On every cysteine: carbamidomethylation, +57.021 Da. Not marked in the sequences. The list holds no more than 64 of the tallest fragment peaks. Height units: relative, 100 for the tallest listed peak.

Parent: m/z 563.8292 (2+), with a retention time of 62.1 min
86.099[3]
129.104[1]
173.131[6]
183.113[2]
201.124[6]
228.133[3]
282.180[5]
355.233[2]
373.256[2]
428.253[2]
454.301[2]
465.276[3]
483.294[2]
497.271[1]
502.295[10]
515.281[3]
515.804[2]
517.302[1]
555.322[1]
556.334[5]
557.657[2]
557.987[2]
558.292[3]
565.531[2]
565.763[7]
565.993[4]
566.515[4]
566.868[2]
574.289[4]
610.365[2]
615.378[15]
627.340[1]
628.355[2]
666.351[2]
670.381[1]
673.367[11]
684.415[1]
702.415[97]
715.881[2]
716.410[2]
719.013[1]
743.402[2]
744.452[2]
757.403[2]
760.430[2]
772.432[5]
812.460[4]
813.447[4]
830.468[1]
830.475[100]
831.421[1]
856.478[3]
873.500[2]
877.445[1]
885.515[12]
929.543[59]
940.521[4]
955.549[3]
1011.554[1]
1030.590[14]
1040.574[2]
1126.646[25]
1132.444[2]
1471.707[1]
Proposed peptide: LQLVVGDQVR [good, 90%]
Chemical formula: C49H87N15O15
Calculated mass: 1125.6506 Da
Mass error: -6.0 ppm
Intensity explained: 8%
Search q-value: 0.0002
Residues the ladder does not order: L1-Q2, G6-R10
Fragment matches:
885.515	y(8)
673.367	y(6)
772.432	y(7)
574.289	y(5)
86.099	imm(L/I)
355.233	b(3)
454.301	b(4)
555.322	precursor-NH3^2

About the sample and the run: Derived from Pseudomonas fluorescens. Conditions of this sample: material: cells; medium: BHI broth; time: 24 h growth; extract: whole-cell lysate, tryptic digest. Protein digestion was performed with trypsin. MS/MS acquired on TripleTOF 6600.